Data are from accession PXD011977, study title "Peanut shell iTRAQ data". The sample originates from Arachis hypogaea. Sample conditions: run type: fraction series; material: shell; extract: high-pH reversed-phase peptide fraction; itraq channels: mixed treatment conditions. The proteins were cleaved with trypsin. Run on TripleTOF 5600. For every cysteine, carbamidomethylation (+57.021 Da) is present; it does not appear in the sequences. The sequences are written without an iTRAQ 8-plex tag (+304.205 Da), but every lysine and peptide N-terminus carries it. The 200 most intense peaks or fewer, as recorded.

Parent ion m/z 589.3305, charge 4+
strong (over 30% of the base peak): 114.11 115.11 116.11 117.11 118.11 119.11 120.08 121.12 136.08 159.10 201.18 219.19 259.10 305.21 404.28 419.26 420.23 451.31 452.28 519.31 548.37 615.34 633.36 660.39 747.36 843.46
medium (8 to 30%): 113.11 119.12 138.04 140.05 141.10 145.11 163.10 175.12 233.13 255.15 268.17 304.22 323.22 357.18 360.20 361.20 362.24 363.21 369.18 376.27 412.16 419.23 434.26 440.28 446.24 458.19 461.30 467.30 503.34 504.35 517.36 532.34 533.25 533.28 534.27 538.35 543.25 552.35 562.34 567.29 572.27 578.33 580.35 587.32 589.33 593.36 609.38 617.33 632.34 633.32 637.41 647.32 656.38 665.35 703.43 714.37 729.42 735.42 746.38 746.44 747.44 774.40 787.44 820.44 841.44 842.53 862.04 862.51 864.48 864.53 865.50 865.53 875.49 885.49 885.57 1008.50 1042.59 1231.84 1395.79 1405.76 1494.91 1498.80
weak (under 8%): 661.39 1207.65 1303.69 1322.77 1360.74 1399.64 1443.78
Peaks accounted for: 113.11 [tag reporter]; 114.11 [tag reporter]; 115.11 [tag reporter]; 116.11 [tag reporter]; 117.11 [tag reporter]; 118.11 [tag reporter]; 119.11 [tag reporter]; 119.12 [tag reporter]; 121.12 [tag reporter]; 175.12 [y(1)]; 255.15 [y(2)-NH3]; 305.21 [cleaved tag]; 420.23 [b(1)]; 446.24 [y(4)]; 519.31 [b(2)]; 533.28 [y(5)]; 615.34 [b(3)-H2O]; 632.34 [y(6)]; 633.36 [b(3)]; 703.43 [b(10)-H2O++]; 729.42 [b(4)-NH3]; 746.44 [b(4)]; 747.36 [y(7)]; 747.44 [b(4) isotope]; 842.53 [b(5)-NH3]; 843.46 [y(8)-NH3]; 862.04 [b(13)++]; 1322.77 [b(9)]; 1494.91 [b(11)]
Interpretation: DVNLLPRPLTAIDVSSSPR
Reliability: 99%
Runners-up: -
Mods: only the fixed ones
Molecular formula: C96[13C]7H176N29[15N]O32
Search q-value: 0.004
Observed mass: 2353.293 Da